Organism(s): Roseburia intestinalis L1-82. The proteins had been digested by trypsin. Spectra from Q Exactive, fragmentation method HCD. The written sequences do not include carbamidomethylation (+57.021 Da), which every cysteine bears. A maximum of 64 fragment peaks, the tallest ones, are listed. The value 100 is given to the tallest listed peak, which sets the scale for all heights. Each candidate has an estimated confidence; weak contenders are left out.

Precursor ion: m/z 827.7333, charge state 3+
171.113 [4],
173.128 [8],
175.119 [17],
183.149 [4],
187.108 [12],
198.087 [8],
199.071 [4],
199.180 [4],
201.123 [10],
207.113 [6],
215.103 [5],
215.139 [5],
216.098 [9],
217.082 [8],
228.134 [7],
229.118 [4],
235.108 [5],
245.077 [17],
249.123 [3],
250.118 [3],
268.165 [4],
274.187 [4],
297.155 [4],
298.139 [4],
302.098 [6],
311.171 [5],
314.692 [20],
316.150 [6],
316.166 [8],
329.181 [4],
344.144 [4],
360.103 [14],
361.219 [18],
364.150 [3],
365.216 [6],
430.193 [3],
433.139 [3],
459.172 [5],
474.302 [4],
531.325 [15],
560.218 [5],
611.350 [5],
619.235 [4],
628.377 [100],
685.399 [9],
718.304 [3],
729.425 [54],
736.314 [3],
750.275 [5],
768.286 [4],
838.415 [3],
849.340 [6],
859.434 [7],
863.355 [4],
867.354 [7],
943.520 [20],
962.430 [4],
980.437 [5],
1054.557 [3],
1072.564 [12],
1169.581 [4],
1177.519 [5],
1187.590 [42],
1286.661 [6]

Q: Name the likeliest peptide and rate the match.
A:
* VSFTDEGMINTVDEDVTPGISVR | 99%

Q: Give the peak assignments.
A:
175.119 → y1 +R
274.187 → y2 +V
361.219 → y3 +S
474.302 → y4 +I
531.325 → y5 +G
628.377 → y6 +P
314.692 → y6^2
729.425 → y7 +T
365.216 → y7^2
943.520 → y9 +DV
1072.564 → y10 +E
1187.590 → y11 +D
1286.661 → y12 +V
187.108 → b2 +VS
736.314 → b7
867.354 → b8 +M
980.437 → b9 +I
611.350 → y6-17
1054.557 → y10-18
1169.581 → y11-18
316.166 → b3-18
718.304 → b7-18
849.340 → b8-18
962.430 → b9-18
1177.519 → b11-18
171.113 → internal GI
173.128 → internal TV-28
198.087 → internal NT-18
199.071 → internal TD-18
201.123 → internal TV
207.113 → internal SF-28
215.103 → internal VD
216.098 → internal NT
217.082 → internal TD
228.134 → internal IN
235.108 → internal SF
245.077 → internal DE
249.123 → internal FT
268.165 → internal PGI
298.139 → internal TVD-18
302.098 → internal DEG
311.171 → internal INT-18
316.150 → internal TVD
329.181 → internal INT
344.144 → internal VDE
360.103 → internal DED
364.150 → internal FTD
430.193 → internal NTVD
433.139 → internal DEGM
459.172 → internal VDED